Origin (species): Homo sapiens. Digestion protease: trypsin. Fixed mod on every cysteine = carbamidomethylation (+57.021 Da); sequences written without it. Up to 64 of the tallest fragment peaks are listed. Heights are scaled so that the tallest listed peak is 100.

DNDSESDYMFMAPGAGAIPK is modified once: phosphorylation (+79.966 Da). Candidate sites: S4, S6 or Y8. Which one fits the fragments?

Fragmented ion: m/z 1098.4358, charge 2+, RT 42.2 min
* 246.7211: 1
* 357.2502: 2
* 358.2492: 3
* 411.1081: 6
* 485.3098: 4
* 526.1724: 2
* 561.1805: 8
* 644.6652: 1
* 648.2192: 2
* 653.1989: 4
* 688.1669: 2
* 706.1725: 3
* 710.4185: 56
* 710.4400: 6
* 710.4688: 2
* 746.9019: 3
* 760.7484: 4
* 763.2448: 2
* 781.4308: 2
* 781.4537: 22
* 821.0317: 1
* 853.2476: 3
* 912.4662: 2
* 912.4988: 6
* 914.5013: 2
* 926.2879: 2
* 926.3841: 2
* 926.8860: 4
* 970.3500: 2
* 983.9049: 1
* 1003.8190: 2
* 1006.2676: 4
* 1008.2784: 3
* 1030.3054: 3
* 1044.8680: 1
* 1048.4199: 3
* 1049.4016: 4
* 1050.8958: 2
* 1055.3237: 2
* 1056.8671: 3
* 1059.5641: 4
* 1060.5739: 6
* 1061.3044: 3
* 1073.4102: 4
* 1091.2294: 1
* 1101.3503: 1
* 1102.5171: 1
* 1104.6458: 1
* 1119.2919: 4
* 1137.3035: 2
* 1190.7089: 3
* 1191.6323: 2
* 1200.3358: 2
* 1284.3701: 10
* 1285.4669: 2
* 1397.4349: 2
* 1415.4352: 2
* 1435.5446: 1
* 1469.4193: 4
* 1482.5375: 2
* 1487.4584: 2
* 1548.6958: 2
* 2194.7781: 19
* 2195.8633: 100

b6 at 648.2192 and b7 at 763.2448 can be matched with the modification on Y8, but not with it on S6. On the basis of b5 at 561.1805, b6 at 648.2192 and b7 at 763.2448, the site that fits is Y8, not S4. Site assignment: Y8 (DNDSESDY(ph)MFMAPGAGAIPK).

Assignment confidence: 0.99
Matched peaks: y3 = 357.25; y5 = 485.31; b5 = 561.18; b6 = 648.22; y8 = 710.42; b7 = 763.24; y9 = 781.45; y10 = 912.50; y17++ = 926.38; y18++ = 983.90; b8 = 1006.27; y11 = 1059.56; b9-H2O = 1119.29; b9 = 1137.30; b10 = 1284.37; b11 = 1415.44; b12-NH3 = 1469.42; prec = 2195.86